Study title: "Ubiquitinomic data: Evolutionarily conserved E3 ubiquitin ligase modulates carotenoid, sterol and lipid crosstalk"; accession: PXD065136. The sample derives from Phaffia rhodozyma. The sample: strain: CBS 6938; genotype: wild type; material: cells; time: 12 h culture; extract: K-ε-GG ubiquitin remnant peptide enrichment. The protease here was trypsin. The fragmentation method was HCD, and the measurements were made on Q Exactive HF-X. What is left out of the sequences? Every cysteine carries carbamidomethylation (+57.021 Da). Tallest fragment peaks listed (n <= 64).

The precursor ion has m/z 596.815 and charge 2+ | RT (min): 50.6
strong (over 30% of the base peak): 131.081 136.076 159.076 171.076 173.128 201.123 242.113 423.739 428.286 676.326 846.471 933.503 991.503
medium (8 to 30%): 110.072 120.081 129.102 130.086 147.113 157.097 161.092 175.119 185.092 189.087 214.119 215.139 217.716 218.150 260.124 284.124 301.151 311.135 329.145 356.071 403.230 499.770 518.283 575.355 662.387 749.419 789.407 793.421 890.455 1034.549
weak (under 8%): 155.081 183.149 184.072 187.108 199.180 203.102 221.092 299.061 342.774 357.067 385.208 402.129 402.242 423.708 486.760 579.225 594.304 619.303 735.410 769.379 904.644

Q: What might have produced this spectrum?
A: SATSPSSFPLAK - 0.99

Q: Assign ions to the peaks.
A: 120.081 immonium F, 129.102 y1-H2O, 130.086 y1-NH3, 131.081 a2, 147.113 y1, 157.097 int(SP-CO), 159.076 b2, 161.092 int(TS-CO), 171.076 int(TS-H2O), 185.092 int(SP), 189.087 int(TS), 201.123 y2-NH3, 218.150 y2, 242.113 b3-H2O, 260.124 b3, 329.145 b4-H2O, 423.739 y8(2+), 428.286 y4, 575.355 y5, 662.387 y6, 749.419 y7, 846.471 y8, 933.503 y9, 1034.549 y10

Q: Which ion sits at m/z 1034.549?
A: The ion observed at m/z 1034.549 is y10. It represents the last 10 residues (TSPSSFPLAK), charge 1+.